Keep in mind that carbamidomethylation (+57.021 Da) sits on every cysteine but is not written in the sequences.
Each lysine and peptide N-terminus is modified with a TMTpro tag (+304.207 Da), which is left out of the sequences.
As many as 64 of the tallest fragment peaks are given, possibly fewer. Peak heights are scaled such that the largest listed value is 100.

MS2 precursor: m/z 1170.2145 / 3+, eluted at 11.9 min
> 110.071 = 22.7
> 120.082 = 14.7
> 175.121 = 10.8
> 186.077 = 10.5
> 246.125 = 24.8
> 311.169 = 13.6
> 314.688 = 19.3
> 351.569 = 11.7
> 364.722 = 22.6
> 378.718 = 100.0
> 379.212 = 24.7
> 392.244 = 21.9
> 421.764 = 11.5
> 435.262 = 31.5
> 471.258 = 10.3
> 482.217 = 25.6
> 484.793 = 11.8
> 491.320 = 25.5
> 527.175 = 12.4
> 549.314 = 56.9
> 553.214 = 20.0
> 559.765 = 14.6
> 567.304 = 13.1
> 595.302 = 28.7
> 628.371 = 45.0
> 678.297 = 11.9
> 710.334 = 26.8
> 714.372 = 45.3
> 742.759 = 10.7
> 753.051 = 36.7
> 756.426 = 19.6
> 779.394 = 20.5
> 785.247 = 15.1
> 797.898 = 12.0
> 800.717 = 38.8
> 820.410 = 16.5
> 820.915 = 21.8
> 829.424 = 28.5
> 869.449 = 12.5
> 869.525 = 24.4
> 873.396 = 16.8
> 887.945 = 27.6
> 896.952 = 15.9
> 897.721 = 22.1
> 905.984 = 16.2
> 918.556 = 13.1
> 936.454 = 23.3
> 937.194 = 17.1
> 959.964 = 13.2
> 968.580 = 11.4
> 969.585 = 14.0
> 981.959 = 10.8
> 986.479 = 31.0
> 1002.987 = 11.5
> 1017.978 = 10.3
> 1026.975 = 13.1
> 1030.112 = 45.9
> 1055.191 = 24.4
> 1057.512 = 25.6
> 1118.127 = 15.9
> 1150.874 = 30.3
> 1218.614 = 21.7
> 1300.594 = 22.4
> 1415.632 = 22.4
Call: SVHQLVENTDETYCIDNEALYDICFR
Confidence: 0.99
Mods: only the fixed ones | Molecular formula: C145[13C]7H231N37[15N]2O52S2 | Calculated monoisotopic mass: 3507.6247 Da | Mass error: -0.9 ppm | Intensity explained: 53% | Backbone bonds with an ion: 18 of 25 | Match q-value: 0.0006 | Measured neutral mass: 3507.622 Da | Specificity: one end was not made by the enzyme
Peak assignments: 378.718 -> b4++, 549.314 -> b7++, 714.372 -> b10++, 628.371 -> b3, 435.262 -> b5++, 986.479 -> y7, 595.302 -> y4, 829.424 -> b12++, 710.334 -> y5, 1057.512 -> y8, 482.217 -> y3, 491.320 -> b2, 869.525 -> b5, 110.071 -> immonium H, 1300.594 -> y10, 1415.632 -> y11, 392.244 -> b1, 820.915 -> b12-NH3++, 756.426 -> b4, 314.688 -> b3++, 873.396 -> y6, 820.410 -> b12-H2O++, 120.082 -> immonium F, 969.585 -> b6 M+1, 484.793 -> b6++, 968.580 -> b6, 175.121 -> y1, 981.959 -> b14-H2O++

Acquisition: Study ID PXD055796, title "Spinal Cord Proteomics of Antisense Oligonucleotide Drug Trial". Origin (species): Homo sapiens. Sample conditions: run type: fraction series; material: spinal cord tissue; extract: high-pH reversed-phase peptide fraction; fraction: 56. Enzymatic digestion was performed using trypsin. The instrument in this experiment was Orbitrap Astral; ions were fragmented by HCD.